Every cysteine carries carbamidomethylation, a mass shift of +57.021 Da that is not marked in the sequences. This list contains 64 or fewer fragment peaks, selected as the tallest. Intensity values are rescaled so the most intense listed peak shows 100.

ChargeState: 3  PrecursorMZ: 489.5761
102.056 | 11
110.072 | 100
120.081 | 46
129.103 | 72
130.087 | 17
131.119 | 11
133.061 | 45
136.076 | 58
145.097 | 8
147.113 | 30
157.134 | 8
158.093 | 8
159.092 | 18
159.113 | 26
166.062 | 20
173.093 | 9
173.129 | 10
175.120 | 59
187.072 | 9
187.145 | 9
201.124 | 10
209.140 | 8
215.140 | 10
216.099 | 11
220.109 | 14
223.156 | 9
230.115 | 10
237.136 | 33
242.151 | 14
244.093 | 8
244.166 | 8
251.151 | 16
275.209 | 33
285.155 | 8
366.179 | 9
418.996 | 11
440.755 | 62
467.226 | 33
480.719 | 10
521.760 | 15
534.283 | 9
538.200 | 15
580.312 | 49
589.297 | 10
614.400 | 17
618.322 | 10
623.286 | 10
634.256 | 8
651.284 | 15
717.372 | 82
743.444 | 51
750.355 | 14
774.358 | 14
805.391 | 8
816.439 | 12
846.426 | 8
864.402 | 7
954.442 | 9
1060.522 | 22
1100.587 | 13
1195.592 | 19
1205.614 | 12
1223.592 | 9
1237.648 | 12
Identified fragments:
175.120  y1
467.226  y3
580.312  y4
717.372  y5
816.439  y6
1100.587  y9
1237.648  y10
538.200  b5
651.284  b6
750.355  b7
158.093  y1-NH3
634.256  b6-NH3
285.155  int GNI
102.056  imm(E)
110.072  imm(H)
136.076  imm(Y)
Candidate: DNHGNIVHLYER (prob. 99%)
Modifications: none; Molecular formula: C63H95N21O20; Precursor error: +0.2 ppm; Matched intensity: 37%; Backbone bonds with an ion: 8 of 11; Observed mass: 1465.706 Da; Peptide ends: one end was not made by the enzyme

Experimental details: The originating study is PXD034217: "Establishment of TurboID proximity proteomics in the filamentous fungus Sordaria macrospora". The sample comes from Sordaria macrospora. Conditions of this sample: material: mycelium; medium: Sordaria Westergaard's medium with 50 nM biotin and 40 mg/L arginine; time: 4 days growth; treatment: biotin boost 10 µM, 30 min; extract: biotin affinity purification (Strep-Tactin). For digestion, trypsin was used. Instrument for these spectra: Q Exactive HF. Charge deconvolution was applied to those fragments whose charge was readable.